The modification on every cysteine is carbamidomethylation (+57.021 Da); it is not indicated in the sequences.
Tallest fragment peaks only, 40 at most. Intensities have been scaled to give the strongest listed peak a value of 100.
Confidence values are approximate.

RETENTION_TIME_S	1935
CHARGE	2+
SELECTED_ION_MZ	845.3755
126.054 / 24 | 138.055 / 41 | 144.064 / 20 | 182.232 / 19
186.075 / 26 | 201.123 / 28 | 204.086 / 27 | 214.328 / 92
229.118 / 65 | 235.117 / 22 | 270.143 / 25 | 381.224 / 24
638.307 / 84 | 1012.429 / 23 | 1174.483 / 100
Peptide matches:
1. VETSVYDEEPCPHK [0.90]
Chemical formula: C72H108N18O27S; Mass error: +0.7 ppm; Explained intensity: 52%; Bonds covered: 4 of 13; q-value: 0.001; Organism: Dreissena polymorpha; Measured neutral mass: 1688.736 Da; Residues whose order the peaks leave open: V1-E2, T3-V5, Y6-E9, P10-C11, P12-K14
Annotation: y3 = 381.224, y5 = 638.307, y9 = 1174.483, b2 = 229.118, a2 = 201.123, internal PH = 235.117

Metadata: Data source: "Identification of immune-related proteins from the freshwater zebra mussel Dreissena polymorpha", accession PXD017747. Organism(s): Dreissena polymorpha. Proteolytic enzyme: trypsin. The data come from Q Exactive HF.